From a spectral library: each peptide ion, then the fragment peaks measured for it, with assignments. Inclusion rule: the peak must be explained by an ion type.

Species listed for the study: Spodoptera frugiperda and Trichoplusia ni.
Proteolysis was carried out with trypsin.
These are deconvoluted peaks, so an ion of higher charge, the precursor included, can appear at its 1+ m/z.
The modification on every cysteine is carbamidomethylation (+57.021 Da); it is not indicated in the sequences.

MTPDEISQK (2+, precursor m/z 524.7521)
917.455(49) = y8 / 816.408(999) = y7 / 798.392(92) = y7-H2O / 719.356(364) = y6 / 702.329(31) = y6-NH3
701.346(15) = y6-H2O / 670.300(37) = internal PDEISQ / 604.329(220) = y5 / 586.317(65) = y5-H2O / 542.246(57) = internal PDEIS
475.287(136) = y4 / 455.214(145) = internal PDEI / 445.192(19) = internal DEIS / 443.177(13) = internal TPDE / 362.203(366) = y3
358.160(43) = internal DEI / 345.177(36) = y3-NH3 / 344.193(18) = y3-H2O / 342.129(398) = internal PDE / 330.164(13) = internal EIS
324.118(23) = internal PDE-H2O / 314.134(33) = internal TPD / 312.154(20) = internal EIS-H2O / 275.171(73) = y2 / 258.144(83) = y2-NH3
257.161(45) = y2-H2O / 245.076(51) = internal DE / 243.133(19) = internal EI / 233.095(200) = b2 / 217.081(12) = internal DE-CO
216.098(70) = internal SQ / 215.139(17) = internal EI-CO / 213.087(201) = internal PD / 205.100(530) = a2 / 201.123(16) = internal IS
198.087(13) = internal SQ-H2O / 185.092(99) = internal PD-CO / 147.113(144) = y1 / 130.086(83) = y1-NH3 / 129.102(183) = y1-H2O
P(correct): 99%